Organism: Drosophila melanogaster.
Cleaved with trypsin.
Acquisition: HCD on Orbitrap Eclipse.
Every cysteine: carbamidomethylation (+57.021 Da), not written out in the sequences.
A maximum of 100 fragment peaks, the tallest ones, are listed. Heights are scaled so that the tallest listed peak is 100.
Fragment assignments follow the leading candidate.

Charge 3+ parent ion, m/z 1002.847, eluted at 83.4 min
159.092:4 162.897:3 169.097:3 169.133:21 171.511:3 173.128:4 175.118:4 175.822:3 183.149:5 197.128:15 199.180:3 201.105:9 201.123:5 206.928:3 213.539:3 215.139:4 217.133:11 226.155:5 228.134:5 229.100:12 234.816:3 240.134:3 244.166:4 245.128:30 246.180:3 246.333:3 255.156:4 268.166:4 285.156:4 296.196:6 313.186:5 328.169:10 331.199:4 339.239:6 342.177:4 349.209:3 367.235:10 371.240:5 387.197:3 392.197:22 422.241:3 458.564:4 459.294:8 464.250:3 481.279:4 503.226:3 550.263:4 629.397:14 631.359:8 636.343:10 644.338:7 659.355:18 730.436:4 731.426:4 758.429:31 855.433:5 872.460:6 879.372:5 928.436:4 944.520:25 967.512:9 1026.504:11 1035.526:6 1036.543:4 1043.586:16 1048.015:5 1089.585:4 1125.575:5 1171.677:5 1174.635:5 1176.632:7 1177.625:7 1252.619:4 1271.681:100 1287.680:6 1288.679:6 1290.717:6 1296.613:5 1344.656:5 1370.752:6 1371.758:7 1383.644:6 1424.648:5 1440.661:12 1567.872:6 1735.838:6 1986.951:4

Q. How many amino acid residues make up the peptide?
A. 27 amino acid residues.

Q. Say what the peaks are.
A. 246.180 = y2 +VK | 173.128 = y3++ +V | 459.294 = y4 +N | 629.397 = y6 +GL | 944.520 = y8 +WE | 1043.586 = y9 +V | 1174.635 = y10 +M | 1271.681 = y11 +P | 636.343 = y11++ | 1370.752 = y12 +V | 245.128 = b2 +PF | 392.197 = b3 +F | 659.355 = b6 +PGL | 758.429 = b7 +V | 872.460 = b8 +N | 1035.526 = b9 +Y | 1296.613 = b11 +M[+15.9949]N | 1383.644 = b12 +S | 1440.661 = b13 +G | 1735.838 = b16 +PVV | 464.250 = y8-NH3++ | 855.433 = b8-NH3 | 217.133 = a2 | 631.359 = a6 | 169.133 = int(PV-CO) | 197.128 = int(PV) | 201.105 = int(PM-CO) | 228.134 = int(LN) | 229.100 = int(PM) | 268.166 = int(PGL) | 285.156 = int(GLN) | 296.196 = int(PVV) | 313.186 = int(NVV) | 328.169 = int(VPM) | 367.235 = int(PGLV) | 481.279 = int(PGLVN) | 644.338 = int(PGLVNY) | 159.092 = imm(W) | 1371.758 = y12 13C

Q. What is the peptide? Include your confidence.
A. PFFPGLVNYM[+15.9949]NSGPVVPMVWEGLNVVK
Confidence: firm
Alternative assignments: none

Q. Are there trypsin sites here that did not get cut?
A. No.

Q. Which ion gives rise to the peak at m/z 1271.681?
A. Ion y11 is the peak at m/z 1271.681: the last 11 residues (PMVWEGLNVVK), charge 1+.

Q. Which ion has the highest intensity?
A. m/z 1271.681 is labelled y11, which refers to the last 11 residues (PMVWEGLNVVK), charge 1+.